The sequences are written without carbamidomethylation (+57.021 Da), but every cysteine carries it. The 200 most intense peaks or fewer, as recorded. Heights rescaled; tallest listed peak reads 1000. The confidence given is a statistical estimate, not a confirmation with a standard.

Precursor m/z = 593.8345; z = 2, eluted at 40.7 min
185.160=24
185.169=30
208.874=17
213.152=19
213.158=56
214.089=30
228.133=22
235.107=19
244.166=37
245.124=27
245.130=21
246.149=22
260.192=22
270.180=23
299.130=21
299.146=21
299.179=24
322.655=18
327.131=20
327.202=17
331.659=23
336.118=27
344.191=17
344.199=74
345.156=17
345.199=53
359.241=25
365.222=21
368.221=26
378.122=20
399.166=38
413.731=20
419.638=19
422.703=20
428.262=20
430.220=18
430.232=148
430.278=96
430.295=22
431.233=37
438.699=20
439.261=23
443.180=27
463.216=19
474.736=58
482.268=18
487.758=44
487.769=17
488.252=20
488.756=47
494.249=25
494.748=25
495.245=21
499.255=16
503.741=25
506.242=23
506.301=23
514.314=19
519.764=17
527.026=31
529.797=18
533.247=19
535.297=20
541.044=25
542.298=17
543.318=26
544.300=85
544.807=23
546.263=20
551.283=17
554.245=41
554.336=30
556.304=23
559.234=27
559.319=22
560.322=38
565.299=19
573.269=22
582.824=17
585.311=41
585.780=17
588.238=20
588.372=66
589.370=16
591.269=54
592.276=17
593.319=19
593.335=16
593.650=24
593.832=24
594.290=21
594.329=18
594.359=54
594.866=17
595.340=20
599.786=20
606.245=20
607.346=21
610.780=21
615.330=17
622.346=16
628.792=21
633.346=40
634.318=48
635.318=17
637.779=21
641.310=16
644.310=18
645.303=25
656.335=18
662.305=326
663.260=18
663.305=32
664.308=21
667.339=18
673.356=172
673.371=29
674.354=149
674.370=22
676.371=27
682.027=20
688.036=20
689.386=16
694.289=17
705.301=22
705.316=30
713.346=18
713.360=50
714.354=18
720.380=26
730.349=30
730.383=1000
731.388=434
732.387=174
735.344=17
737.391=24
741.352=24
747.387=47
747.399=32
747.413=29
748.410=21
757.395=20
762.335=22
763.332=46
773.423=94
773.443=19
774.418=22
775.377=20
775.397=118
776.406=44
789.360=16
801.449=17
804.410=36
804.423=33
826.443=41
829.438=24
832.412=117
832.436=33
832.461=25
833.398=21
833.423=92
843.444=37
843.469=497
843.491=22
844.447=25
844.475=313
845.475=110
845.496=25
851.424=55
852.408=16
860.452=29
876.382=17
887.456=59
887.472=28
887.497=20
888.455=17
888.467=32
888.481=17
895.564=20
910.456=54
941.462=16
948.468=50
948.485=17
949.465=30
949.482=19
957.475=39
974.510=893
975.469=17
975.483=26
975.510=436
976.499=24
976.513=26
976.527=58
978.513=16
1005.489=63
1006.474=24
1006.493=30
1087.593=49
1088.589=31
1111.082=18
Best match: VIMLGNEAIAR
Posterior probability: 0.99
PTMs: none; Formula: C51H91N15O15S; Calculated monoisotopic mass: 1185.6540 Da; Mass error: +0.4 ppm; Protein: Indolepyruvate oxidoreductase subunit IorA (NEF87_005012, A0ABY6I2C8); Position in protein: 18-28; Protein's organism: Candidatus Lokiarchaeum; Neutral mass: 1185.654 Da
Assignments: 359.241 [y3] | 430.278 [y4] | 559.319 [y5] | 673.356 [y6] | 730.383 [y7] | 843.469 [y8] | 974.510 [y9] | 487.758 [y9++] | 1087.593 [y10] | 544.300 [y10++] | 213.158 [b2] | 344.199 [b3] | 757.395 [b7] | 542.298 [y5-NH3] | 656.335 [y6-NH3] | 713.360 [y7-NH3] | 826.443 [y8-NH3] | 957.475 [y9-NH3] | 535.297 [y10-H2O++] | 593.832 [prec++] | 245.130 [internal IM] | 544.807 [y10++ iso1] | 594.329 [prec++ iso1] | 674.354 [y6 iso1] | 731.388 [y7 iso1] | 732.387 [y7 iso2] | 844.475 [y8 iso1] | 845.475 [y8 iso2] | 975.510 [y9 iso1] | 976.513 [y9 iso2] | 1088.589 [y10 iso1]

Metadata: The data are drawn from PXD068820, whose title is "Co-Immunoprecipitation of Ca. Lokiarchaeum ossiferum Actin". Sample: Candidatus Lokiarchaeum ossiferum. The enzyme used for digestion was trypsin. The mass spectrometer was timsTOF HT.